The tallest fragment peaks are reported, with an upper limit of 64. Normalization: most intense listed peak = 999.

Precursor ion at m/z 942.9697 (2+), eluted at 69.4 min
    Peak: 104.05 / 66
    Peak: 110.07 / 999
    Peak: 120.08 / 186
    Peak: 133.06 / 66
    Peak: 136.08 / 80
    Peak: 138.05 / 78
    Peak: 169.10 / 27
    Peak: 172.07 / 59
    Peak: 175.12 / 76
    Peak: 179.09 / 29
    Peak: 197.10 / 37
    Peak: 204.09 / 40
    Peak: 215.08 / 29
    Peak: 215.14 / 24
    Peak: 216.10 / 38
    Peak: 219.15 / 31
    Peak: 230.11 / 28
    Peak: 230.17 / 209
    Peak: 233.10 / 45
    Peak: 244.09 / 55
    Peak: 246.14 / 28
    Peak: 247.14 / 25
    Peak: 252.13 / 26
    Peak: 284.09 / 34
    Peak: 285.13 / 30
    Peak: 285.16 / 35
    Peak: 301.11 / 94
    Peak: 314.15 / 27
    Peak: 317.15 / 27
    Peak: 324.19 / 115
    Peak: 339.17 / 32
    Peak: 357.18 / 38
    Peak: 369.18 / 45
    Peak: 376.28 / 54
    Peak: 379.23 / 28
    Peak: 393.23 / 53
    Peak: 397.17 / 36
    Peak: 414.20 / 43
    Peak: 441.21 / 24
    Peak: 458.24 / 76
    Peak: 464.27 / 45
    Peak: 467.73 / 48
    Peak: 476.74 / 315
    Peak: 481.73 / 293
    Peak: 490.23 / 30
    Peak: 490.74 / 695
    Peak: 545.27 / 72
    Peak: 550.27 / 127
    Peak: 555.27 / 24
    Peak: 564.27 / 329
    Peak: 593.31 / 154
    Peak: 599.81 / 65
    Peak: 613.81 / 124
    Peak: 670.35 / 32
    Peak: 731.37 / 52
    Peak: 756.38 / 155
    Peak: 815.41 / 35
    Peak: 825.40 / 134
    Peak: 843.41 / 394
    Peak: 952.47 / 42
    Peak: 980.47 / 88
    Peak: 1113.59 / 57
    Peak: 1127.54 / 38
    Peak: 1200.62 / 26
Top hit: (tmt)-YAEYSHFVLGNELN, 99%
Formula: C84[13C]4H126N19[15N]O26; Mass error: -0.4 ppm; Matched intensity: 57%; Species: Homo sapiens; Residues whose order the peaks leave open: G10-E12
Peak assignments: 133.06 is y1, 246.14 is y2, 393.23 is b1, 464.27 is b2, 593.31 is b3, 756.38 is b4, 843.41 is b5, 980.47 is b6, 1127.54 is b7, 564.27 is b7++, 613.81 is b8++, 670.35 is b9++, 357.18 is y3-H2O, 825.40 is b5-H2O, 555.27 is b7-H2O++, 815.41 is a5, 952.47 is a6, 172.07 is internal GN, 216.10 is internal NE-CO, 219.15 is internal FV-CO, 244.09 is internal NE, 247.14 is internal FV, 285.13 is internal HF, 285.16 is internal LGN, 301.11 is internal GNE, 414.20 is internal LGNE, 110.07 is imm(H), 120.08 is imm(F), 136.08 is imm(Y), 230.17 is cleaved tag

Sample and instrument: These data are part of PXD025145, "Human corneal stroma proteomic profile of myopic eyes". Material from Homo sapiens was analysed. Recorded for this sample: run type: fraction series; material: corneal stroma tissue (surgical lenticule); clinical group: myopia; tmt channels: low myopia (3 pools) and high myopia (3 pools); fraction: fraction 5. Enzymatic digestion was performed using trypsin. Instrument: Q Exactive (fragmentation by HCD).